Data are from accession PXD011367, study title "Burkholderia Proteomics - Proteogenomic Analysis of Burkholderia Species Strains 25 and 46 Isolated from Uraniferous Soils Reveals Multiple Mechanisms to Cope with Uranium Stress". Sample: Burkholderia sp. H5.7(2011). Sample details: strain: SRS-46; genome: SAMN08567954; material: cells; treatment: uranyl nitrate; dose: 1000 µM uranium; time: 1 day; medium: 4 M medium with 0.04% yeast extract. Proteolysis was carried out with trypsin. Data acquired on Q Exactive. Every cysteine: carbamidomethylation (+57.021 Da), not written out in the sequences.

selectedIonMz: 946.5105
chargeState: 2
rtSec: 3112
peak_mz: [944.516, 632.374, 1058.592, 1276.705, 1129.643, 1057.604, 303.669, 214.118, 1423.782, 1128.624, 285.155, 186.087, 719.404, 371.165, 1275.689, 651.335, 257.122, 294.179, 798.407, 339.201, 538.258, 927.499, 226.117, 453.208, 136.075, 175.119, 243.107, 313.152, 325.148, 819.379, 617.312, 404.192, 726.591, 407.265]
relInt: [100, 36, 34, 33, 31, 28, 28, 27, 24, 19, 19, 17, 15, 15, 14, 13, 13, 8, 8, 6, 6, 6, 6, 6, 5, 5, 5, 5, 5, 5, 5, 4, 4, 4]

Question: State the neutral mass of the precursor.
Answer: A neutral mass of 1891.006 Da follows from (m/z − 1.00728) × 2.

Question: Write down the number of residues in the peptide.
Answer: 17 amino acid residues.

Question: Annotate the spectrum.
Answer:
186.087 → int(NA)
214.118 → b2
226.117 → int(PQ)
243.107 → int(NAG)
257.122 → int(AGQ)
285.155 → b3
294.179 → y2
313.152 → int(PQS)
325.148 → b4-NH3
339.201 → int(LPQ)
371.165 → int(NAGQ)
404.192 → int(AGQF)
407.265 → y3
453.208 → b5-NH3
538.258 → int(PQSPQ)
617.312 → b6
632.374 → y5
719.404 → y6
927.499 → y8-NH3
944.516 → y8
1057.604 → y9
1128.624 → y10
1275.689 → y11

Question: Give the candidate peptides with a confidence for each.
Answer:
* VNAGQFFALPQSPQLFK: 99%

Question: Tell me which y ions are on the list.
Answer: y2, y3, y5, y6, y8, y9, y10 and y11.

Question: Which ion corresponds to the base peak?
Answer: m/z 944.516 corresponds to y8, i.e. the last 8 residues (PQSPQLFK), charge 1+.

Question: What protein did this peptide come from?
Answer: Aspartate--tRNA(Asp/Asn) ligase (aspS, A0AA88Z7L7, Burkholderia cepacia), residues 185 to 201; it is shared, with other genes numbering 1.